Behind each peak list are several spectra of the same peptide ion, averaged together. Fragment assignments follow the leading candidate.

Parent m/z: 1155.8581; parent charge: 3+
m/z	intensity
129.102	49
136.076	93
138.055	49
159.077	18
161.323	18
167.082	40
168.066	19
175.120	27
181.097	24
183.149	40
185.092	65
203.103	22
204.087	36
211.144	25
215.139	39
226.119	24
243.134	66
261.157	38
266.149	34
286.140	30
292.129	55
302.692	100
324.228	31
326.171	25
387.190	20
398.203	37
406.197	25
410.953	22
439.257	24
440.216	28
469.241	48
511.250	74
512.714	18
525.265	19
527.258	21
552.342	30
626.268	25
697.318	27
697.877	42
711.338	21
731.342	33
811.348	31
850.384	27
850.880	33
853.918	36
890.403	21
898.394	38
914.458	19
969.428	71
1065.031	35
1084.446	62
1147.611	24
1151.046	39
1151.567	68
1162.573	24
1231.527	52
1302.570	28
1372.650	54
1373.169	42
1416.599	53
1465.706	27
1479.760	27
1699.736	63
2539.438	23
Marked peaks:
261.157 y2
511.250 y4
626.268 y5
697.318 y6
811.348 y7
898.394 y8
969.428 y9
1084.446 y10
1231.527 y11
1302.570 y12
1416.599 y13
1699.736 y16
850.384 y16^2
203.103 b2
1162.573 b11
129.102 y1-18
185.092 b2-18
286.140 b3-18
387.190 b4-18
398.203 int PSVN
469.241 int PSVNA
136.076 immonium Y
850.880 y16^2 iso1
Interpretation: TTTTASMQINLN(+0.98)SSDSLPSVNAFDASNADSYNK [0.80]; or TTTTASMQIN(+0.98)LNSSDSLPSVNAFDASNADSYNK [0.05]
Positional isomers that this scan does not fully resolve.

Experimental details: Organism of origin: Escherichia coli. Ions fragmented via HCD.